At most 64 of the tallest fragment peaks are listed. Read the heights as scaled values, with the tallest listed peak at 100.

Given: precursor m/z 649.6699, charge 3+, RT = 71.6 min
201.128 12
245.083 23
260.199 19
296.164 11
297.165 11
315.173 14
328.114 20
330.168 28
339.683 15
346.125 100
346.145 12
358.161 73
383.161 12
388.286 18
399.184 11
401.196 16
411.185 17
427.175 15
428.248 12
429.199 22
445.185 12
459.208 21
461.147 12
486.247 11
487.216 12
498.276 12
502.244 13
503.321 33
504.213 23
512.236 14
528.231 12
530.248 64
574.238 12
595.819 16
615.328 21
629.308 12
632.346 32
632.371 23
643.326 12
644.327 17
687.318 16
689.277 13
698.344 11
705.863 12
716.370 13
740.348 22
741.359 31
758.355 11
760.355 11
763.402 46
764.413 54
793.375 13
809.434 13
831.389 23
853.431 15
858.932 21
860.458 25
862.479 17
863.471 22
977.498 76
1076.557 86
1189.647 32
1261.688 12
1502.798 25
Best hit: DLTDELALVDVMEDKLK
Estimated probability: 0.99
Modifications: none; Theoretical neutral mass: 1945.9918 Da; Precursor error: -2.0 ppm; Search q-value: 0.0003; Measured neutral mass: 1945.988 Da
Fragment ions: 260.199 = y2; 328.114 = internal TDE-H2O; 330.168 = b3; 346.125 = internal TDE; 346.145 = internal DVM; 358.161 = internal DEL; 388.286 = y3; 427.175 = b4-H2O; 429.199 = internal DELA; 445.185 = b4; 459.208 = internal LTDE; 503.321 = y4; 504.213 = internal MEDK; 574.238 = b5; 615.328 = y5-NH3; 632.371 = y5; 687.318 = b6; 740.348 = b7-H2O; 758.355 = b7; 763.402 = y6; 809.434 = y14 2+; 853.431 = b8-H2O; 862.479 = y7; 977.498 = y8; 1076.557 = y9; 1189.647 = y10; 1502.798 = y13

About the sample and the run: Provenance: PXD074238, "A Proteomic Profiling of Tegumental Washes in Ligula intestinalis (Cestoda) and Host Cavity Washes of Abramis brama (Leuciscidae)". The study characterises the host–parasite interface between Ligula intestinalis plerocercoids and their fish host, the common bream. Proteomes of tegumental washes from the parasite surface and of body cavity washes from infected and uninfected bream were compared, with each sample run in duplicate. The sample: extract: PBS wash with protease inhibitors. Protease used: trypsin. Instrument for these spectra: timsTOF Pro.